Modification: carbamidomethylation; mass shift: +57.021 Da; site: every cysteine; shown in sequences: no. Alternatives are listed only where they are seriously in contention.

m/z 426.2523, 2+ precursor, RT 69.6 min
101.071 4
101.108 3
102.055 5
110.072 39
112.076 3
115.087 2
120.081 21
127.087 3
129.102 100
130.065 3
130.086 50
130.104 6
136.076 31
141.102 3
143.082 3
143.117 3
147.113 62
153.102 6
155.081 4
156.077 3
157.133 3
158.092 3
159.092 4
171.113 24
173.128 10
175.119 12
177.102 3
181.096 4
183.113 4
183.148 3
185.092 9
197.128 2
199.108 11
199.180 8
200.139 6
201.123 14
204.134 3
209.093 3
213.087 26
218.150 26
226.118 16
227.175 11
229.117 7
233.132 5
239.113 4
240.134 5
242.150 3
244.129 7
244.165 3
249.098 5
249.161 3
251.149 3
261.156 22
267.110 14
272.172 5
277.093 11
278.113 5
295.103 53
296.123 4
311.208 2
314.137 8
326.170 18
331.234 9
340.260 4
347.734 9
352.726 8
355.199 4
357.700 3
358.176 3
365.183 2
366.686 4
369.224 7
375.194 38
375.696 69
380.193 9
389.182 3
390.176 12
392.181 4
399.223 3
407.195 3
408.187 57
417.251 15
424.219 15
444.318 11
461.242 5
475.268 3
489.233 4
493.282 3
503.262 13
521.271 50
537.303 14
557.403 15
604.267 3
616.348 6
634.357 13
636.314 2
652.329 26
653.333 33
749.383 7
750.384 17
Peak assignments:
mz,ion
129.102,y1-H2O
147.113,y1
408.187,b3
295.103,b2
521.271,b4
130.086,y1-NH3
110.072,imm. H
218.150,y2
417.251,prec-H2O++
557.403,y5
201.123,y2-NH3
267.110,a2
503.262,b4-H2O
634.357,b5
390.176,b3-H2O
444.318,y4
277.093,b2-H2O
331.234,y3
380.193,a3
347.734,y6++
616.348,b5-H2O
130.104,y1-H2O isotope
200.139,y2-H2O
102.055,imm. E
340.260,int. LLL
101.108,imm. K
Peptide candidates:
1. [Formyl]-EHLLLAK 85%
Chemical formula: C39H66N10O11
Calculated mass: 850.4913 Da
Intensity explained: 49%
Protein match: Elongation factor Tu, mitochondrial (Tufm, Q8BFR5)
Residues: 163-169
Taxon: Mus musculus
Order not fixed by the main ion series: none

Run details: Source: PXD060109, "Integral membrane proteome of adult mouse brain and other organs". Derived from Mus musculus. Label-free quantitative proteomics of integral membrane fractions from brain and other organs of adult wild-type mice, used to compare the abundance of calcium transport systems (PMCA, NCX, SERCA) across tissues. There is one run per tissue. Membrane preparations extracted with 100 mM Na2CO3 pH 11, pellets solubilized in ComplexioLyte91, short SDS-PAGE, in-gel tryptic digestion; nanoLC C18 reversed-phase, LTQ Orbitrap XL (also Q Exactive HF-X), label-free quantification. Recorded for this sample: genotype: wild type; material: skeletal muscle; extract: integral membrane fraction (carbonate-extracted); time: adult. Digestion: trypsin.